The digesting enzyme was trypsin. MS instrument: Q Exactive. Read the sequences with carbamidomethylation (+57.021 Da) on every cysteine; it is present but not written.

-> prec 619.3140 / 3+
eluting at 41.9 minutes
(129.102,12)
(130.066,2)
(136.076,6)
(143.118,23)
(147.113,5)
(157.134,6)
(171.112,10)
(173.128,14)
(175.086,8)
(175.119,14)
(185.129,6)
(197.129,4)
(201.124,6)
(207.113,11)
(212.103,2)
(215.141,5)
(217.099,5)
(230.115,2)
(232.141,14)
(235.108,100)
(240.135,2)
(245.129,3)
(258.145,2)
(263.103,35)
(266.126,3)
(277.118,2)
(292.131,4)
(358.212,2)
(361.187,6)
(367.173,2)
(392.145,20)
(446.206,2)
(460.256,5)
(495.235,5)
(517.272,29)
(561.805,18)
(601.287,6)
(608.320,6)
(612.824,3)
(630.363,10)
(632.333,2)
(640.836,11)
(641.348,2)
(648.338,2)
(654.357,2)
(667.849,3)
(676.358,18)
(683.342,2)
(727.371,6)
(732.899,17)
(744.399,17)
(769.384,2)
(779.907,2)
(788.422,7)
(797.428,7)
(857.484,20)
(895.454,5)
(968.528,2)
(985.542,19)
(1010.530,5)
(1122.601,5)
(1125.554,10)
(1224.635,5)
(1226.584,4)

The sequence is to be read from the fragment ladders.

With a charge of 3+, the precursor at m/z 619.3140 amounts to 1854.920 Da as a neutral molecule.

y series, read from the C-terminus, starting from water plus a proton (19.018):
y1 175.119: +156.101 = R
y2 232.141: +57.022 = G
y3 361.187: +129.046 = E
y4 460.256: +99.069 = V
y5 517.272: +57.016 = G
y6 630.363: +113.091 = L/I
y7 744.399: +114.036 = N
y8 857.484: +113.085 = L/I
y9 985.542: +128.058 = Q
y10 1122.601: +137.059 = H
What is left from the last y ion to MH+: 733.33 = an unresolved gap

b series, read from the N-terminus, starting from a proton (1.007):
b2 263.103: +262.096 = possibly D + F, or M + M (order not shown)
b3 392.145: +129.042 = E
b ion 1226.584: +834.439 = an unresolved gap

From b 392.145, y 1122.601 and the neutral mass: 342.19 = possibly R + W (order not shown)

The steps fix <262.096>E<342.19>HQLNLGVEGR, where a mass stands for residues that they leave open. Any L could be I.

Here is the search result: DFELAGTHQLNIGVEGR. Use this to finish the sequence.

Gap 262.096 -> DF (262.095)
Gap 342.19 -> LAGT (342.190)
Total: 1854.922 Da calculated, 1854.920 Da from the precursor.

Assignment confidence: confident
Peak assignments: 143.118 [int(IG-CO)] | 157.134 [int(LA-CO)] | 171.112 [int(IG)] | 175.119 [y1] | 185.129 [int(LA)] | 212.103 [int(AGT-H2O)] | 230.115 [int(AGT)] | 232.141 [y2] | 235.108 [a2] | 263.103 [b2] | 266.126 [int(HQ)] | 277.118 [int(FE)] | 361.187 [y3] | 367.173 [int(THQ)] | 392.145 [b3] | 460.256 [y4] | 517.272 [y5] | 561.805 [y10^2+] | 630.363 [y6] | 632.333 [y12-NH3^2+] | 640.836 [y12^2+] | 667.849 [y13-NH3^2+] | 676.358 [y13^2+] | 727.371 [y7-NH3] | 732.899 [y14^2+] | 744.399 [y7] | 788.422 [y15-H2O^2+] | 797.428 [y15^2+] | 857.484 [y8] | 985.542 [y9] | 1122.601 [y10] | 1226.584 [b11]